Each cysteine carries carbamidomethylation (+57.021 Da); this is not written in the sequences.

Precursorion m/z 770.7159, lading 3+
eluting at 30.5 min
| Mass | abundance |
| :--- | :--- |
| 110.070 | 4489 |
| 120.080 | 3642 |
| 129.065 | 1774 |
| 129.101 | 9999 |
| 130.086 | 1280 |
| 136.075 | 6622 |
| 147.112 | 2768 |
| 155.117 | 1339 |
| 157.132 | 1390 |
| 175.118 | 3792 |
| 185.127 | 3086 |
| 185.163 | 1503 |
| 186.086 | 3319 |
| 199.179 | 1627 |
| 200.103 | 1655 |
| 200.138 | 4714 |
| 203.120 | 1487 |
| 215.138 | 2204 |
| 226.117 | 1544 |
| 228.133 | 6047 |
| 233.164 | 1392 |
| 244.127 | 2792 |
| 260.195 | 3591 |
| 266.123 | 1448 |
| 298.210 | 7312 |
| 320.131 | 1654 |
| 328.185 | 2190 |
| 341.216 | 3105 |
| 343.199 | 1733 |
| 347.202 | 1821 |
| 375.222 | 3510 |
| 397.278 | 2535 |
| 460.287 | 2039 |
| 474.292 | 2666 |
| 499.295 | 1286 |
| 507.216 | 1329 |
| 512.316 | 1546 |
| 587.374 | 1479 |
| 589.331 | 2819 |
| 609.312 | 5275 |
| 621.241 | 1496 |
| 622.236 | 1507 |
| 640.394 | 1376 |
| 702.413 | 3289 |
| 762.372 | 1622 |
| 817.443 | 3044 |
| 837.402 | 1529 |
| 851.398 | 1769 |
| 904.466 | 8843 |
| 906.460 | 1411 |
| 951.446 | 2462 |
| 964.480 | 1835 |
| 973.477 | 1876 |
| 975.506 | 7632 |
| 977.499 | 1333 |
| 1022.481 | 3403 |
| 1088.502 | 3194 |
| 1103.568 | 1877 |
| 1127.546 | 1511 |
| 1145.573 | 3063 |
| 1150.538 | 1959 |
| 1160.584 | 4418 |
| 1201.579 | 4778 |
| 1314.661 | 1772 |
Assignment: VMIHQPMGGAQGQASDIEITAR, probability 99%
Mods: none
Chemical formula: C96H160N30O32S2
Calculated mass: 2309.1256 Da
Explained intensity: 38%
Cleavages seen: 14 of 21
Measured neutral mass: 2309.126 Da
Order not fixed by the main ion series: V1-Q5, P6-M7, T20-A21
Marked peaks:
y1	175.12
y3	347.20
y4	460.29
y5	589.33
y6	702.41
y7	817.44
y8	904.47
y9	975.51
y10	1103.57
y11	1160.58
y17^2	851.40
b5	609.31
b7	837.40
b9	951.45
b10	1022.48
b11	1150.54
y6-NH3^2	343.20
b19-H2O^2	973.48
a2	203.12
int GGA	186.09
imm. H	110.07

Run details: Experimental condition: organism: human gut metagenome; material: feces (ex vivo cultured gut microbiota). The protease here was trypsin. Spectra were recorded on Orbitrap Exploris 480 using HCD fragmentation.